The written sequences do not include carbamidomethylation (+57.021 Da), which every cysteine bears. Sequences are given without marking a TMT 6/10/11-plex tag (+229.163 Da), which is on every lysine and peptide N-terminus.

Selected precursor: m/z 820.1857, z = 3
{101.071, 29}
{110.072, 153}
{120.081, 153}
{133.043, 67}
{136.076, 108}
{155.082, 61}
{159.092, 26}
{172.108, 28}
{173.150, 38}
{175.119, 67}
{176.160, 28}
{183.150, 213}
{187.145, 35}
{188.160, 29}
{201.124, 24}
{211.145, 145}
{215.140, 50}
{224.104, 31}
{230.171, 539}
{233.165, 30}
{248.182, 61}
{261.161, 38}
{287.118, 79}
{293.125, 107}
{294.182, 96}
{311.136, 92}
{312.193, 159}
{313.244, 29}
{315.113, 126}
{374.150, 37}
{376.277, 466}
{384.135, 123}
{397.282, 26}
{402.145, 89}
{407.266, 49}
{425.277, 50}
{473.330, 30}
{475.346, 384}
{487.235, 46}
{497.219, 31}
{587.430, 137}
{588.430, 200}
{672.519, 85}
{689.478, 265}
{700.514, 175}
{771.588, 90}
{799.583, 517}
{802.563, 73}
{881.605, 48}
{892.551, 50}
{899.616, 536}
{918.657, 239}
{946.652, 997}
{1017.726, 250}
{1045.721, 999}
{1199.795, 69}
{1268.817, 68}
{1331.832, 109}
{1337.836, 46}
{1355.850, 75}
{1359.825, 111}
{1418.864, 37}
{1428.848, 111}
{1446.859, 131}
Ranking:
1. KIVFVPGCSIPLTIVK (0.99)
Molecular formula: C108[13C]12H203N22[15N]3O26S; Calculated monoisotopic mass: 2457.5365 Da; Explained intensity: 83%; Bond coverage: 14 of 15; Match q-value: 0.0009; Protein's organism: Homo sapiens
Fragment assignments:
ion	m/z
immonium F	120.08
immonium C(cam)	133.04
int. PG	155.08
int. IP-CO	183.15
int. LT-CO	187.15
int. SI	201.12
int. IP	211.15
int. LT	215.14
intact tag	230.17
int. PLT-H2O	294.18
int. PLT	312.19
int. PGC	315.11
y1	376.28
int. PGCS	402.15
int. IPLT	425.28
y2	475.35
b1	587.43
y3	588.43
a2	672.52
y4	689.48
b2	700.51
a3	771.59
b3	799.58
y5	802.56
y6-H2O	881.61
y6	899.62
a4	918.66
b4	946.65
a5	1017.73
b5	1045.72
b7	1199.80
a8	1331.83
b8	1359.83
a9	1418.86
b9-H2O	1428.85
b9	1446.86

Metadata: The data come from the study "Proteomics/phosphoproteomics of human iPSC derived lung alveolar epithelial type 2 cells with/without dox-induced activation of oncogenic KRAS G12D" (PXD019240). Sample organism: Homo sapiens. Conditions of this sample: strain: iPSC line with NKX2-1 GFP and SFTPC tdTomato reporters; material: iPSC-derived alveolar epithelial type 2 cells; genotype: doxycycline-inducible KRAS G12D in AAVS1; extract: whole proteome; tmt mix: doxycycline vs vehicle. Proteins were digested with trypsin. MS used: Q Exactive HF-X. Fragment peaks have been charge-reduced to 1+ wherever their charge could be determined.